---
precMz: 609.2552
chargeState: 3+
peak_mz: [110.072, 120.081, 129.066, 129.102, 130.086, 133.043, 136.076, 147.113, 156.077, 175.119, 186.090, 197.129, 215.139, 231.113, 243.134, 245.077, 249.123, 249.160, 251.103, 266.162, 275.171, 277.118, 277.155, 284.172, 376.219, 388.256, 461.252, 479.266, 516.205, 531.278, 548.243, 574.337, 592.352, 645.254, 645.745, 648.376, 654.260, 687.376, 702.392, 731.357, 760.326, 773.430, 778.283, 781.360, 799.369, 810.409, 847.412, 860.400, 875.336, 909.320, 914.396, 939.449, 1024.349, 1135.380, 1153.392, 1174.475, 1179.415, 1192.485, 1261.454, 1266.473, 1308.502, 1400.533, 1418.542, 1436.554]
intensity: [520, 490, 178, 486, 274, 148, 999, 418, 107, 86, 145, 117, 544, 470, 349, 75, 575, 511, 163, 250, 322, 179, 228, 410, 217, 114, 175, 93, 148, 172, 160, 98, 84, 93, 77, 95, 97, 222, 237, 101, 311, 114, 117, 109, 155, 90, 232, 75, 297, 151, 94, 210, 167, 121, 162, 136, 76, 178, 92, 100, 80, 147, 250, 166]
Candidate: EFLEDYDDERDDHK
Confidence: very strong, 99%
Modifications: none | Chemical formula: C77H108N20O32 | Theoretical neutral mass: 1824.7439 Da | Precursor mass error: -0.0 ppm | Explained intensity: 44% | Organism: Spodoptera frugiperda | Order not fixed by the main ion series: E1-F2, Y6-D7, E9-D12
Peak labels: y1 (147.113); y2 (284.172); y6 (799.369); y7 (914.396); y9 (1192.485); y10++ (654.260); y11 (1436.554); b2 (277.118); y1-H2O (129.102); y1-NH3 (130.086); y2-H2O (266.162); y6-H2O (781.360); y9-H2O (1174.475); y10-H2O++ (645.254); y10-NH3++ (645.745); y11-H2O (1418.542); a2 (249.123); internal-DDER (516.205); H immonium (110.072); F immonium (120.081); Y immonium (136.076)

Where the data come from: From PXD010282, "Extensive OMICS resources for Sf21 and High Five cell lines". Species listed for the study: Spodoptera frugiperda and Trichoplusia ni. Sample conditions: strain: Sf21; material: cells; extract: tryptic peptides, high pH reversed-phase prefractionated; method: MaxQuant Andromeda peak list, HCD FTMS. Protease: trypsin. The peak lists were processed by MaxQuant, which moves fragments of known charge to their 1+ m/z.